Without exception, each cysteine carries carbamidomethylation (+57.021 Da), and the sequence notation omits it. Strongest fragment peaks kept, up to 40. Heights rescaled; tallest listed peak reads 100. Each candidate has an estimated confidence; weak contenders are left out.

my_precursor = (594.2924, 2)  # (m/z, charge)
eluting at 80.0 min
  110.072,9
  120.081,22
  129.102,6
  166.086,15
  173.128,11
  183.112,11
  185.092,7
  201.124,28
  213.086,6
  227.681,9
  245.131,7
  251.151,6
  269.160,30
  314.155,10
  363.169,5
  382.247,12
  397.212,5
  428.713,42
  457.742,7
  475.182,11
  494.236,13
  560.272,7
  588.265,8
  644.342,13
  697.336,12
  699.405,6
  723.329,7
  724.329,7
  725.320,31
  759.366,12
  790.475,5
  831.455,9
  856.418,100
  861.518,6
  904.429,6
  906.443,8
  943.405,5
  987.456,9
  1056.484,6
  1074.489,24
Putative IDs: {"ISMPDFDLHL": "99%"}
Formula: C54H82N12O16S
Theoretical neutral mass: 1186.5692 Da
Bonds covered: 8 of 9
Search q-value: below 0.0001
Measured neutral mass: 1186.570 Da
Termini: one end was not made by the enzyme
Matched peaks:
269.160	y2
382.247	y3
644.342	y5
759.366	y6
856.418	y7
428.713	y7++
987.456	y8
494.236	y8++
1074.489	y9
201.124	b2
1056.484	b9
251.151	y2-H2O
183.112	b2-H2O
314.155	b3-H2O
173.128	a2
185.092	int(PD-CO)
213.086	int(PD)
475.182	int(PDFD)
588.265	int(PDFDL)
725.320	int(PDFDLH)
110.072	H immonium
120.081	F immonium

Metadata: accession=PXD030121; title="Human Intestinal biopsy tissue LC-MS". Sample organism: Homo sapiens. Sample conditions: material: colon biopsy tissue; clinical group: severe ulcerative colitis; treatment: none (no infliximab history). Protein cleavage by trypsin. These are HCD spectra acquired on Orbitrap Exploris 480.